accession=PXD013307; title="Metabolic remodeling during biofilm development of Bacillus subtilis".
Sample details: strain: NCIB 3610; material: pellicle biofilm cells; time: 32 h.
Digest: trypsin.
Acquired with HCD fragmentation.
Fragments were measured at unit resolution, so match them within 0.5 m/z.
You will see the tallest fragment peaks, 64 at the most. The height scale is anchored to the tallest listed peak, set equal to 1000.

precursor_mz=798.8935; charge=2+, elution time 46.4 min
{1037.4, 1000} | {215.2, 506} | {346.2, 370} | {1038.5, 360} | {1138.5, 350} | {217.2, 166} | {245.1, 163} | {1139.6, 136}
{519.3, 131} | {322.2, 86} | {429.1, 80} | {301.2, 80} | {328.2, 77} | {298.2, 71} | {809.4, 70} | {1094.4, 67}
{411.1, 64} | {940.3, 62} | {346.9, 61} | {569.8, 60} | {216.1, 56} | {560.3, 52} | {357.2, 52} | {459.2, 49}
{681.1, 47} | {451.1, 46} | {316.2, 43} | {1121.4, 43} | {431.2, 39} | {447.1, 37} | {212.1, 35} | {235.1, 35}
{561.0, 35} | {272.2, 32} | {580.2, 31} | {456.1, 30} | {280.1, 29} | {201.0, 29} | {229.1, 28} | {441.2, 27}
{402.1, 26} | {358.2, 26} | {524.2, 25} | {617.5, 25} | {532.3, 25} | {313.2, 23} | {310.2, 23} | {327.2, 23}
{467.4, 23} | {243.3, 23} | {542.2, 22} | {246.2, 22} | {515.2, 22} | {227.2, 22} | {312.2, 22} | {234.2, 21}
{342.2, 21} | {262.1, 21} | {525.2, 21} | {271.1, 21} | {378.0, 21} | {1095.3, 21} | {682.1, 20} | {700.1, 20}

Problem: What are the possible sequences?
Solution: TIMLTPMQTEEFR
Chance of being right: 99%

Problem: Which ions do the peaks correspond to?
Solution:
y2	322.2
y4	580.2
y6	809.4
y7	940.3
y8	1037.4
y8²⁺	519.3
y9	1138.5
y9²⁺	569.8
b2	215.2
b3	346.2
b4	459.2
b5	560.3
b3-H2O	328.2
b4-H2O	441.2
b5-H2O	542.2
a4	431.2
a5	532.3
y8 13C	1038.5
y9 13C	1139.6

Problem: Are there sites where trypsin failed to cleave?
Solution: Missed sites: 0.

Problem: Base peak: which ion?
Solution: The ion at m/z 1037.4 is y8, corresponding to the last 8 residues (PMQTEEFR), charge 1+.